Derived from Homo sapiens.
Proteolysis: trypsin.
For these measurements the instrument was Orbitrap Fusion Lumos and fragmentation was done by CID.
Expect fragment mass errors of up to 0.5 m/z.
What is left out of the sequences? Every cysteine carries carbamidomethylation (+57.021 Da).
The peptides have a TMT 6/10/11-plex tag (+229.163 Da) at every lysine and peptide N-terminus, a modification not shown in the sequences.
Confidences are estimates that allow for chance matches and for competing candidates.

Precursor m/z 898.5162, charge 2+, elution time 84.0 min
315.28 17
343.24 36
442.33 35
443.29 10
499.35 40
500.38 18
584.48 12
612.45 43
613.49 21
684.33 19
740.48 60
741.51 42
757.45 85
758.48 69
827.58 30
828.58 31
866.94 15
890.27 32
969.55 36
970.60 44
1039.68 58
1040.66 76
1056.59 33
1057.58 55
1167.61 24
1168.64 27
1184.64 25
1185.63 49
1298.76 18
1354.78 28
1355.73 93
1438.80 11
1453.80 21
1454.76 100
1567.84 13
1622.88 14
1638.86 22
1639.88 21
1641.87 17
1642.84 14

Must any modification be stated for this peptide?
Modifications to report: none.

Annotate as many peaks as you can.
y7 at 757.45 | y9 +PD at 969.55 | y10 +S at 1056.59 | y11 +Q at 1184.64 | y13 +GI at 1354.78 | y14 +V at 1453.80 | b1 +I at 343.24 | b2 +V at 442.33 | b3 +G at 499.35 | b4 +I at 612.45 | b5 +Q at 740.48 | b6 +S at 827.58 | b8 +PD at 1039.68 | a1 at 315.28 | a4 at 584.48 | b9 or y11-NH3 at 1167.61 | b2 isotope at 443.29 | b3 isotope at 500.38 | b4 isotope at 613.49

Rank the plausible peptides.
IVGIQSPDQQAALAR (very strong, 99%)

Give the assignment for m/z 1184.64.
The signal at m/z 1184.64 is annotated y11: the last 11 residues (QSPDQQAALAR), charge 1+.

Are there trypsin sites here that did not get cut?
None.

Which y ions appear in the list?
y7, y9, y10, y11, y13 and y14.